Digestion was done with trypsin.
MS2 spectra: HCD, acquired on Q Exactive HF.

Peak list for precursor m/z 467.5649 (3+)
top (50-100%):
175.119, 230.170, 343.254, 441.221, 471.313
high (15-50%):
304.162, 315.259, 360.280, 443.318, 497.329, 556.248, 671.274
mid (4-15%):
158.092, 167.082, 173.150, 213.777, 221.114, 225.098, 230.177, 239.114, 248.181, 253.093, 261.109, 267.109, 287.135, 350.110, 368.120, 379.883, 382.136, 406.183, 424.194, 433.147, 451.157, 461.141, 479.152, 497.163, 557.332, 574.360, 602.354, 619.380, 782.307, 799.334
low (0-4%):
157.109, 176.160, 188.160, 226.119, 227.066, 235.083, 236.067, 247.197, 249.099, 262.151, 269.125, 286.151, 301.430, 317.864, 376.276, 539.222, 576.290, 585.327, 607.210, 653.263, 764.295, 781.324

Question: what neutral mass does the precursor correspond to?
Using (m/z − 1.00728) × 3, the mass is 1399.673 Da.

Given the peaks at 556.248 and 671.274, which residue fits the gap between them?
A difference of 115.026 is observed; it matches aspartate (D), residue mass 115.027.

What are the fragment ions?
m/z 175.119: y1 +R
m/z 304.162: y2 +E
m/z 441.221: y3 +H
m/z 221.114: y3^2
m/z 556.248: y4 +D
m/z 671.274: y5 +D
m/z 799.334: y6 +Q
m/z 343.254: b1 +[TMT6plex]-L
m/z 471.313: b2 +Q
m/z 602.354: b3 +M
m/z 157.109: y1-H2O
m/z 158.092: y1-NH3
m/z 286.151: y2-H2O
m/z 287.135: y2-NH3
m/z 424.194: y3-NH3
m/z 539.222: y4-NH3
m/z 653.263: y5-H2O
m/z 781.324: y6-H2O
m/z 782.307: y6-NH3
m/z 585.327: b3-NH3
m/z 315.259: a1
m/z 443.318: a2
m/z 574.360: a3
m/z 225.098: int. DH-CO
m/z 239.114: int. HE-CO
m/z 249.099: int. HE-H2O
m/z 253.093: int. DH
m/z 267.109: int. HE
m/z 368.120: int. DDH
m/z 382.136: int. DHE
m/z 497.163: int. DDHE
m/z 230.170: cleaved tag

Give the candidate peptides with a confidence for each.
[TMT6plex]-LQMQDDHER
Probability correct: 99%

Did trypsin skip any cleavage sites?
It has none.

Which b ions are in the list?
b1, b2 and b3.

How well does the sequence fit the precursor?
+0.8 ppm, based on a calculated m/z of 467.5645.

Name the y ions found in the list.
y1, y2, y3, y4, y5 and y6.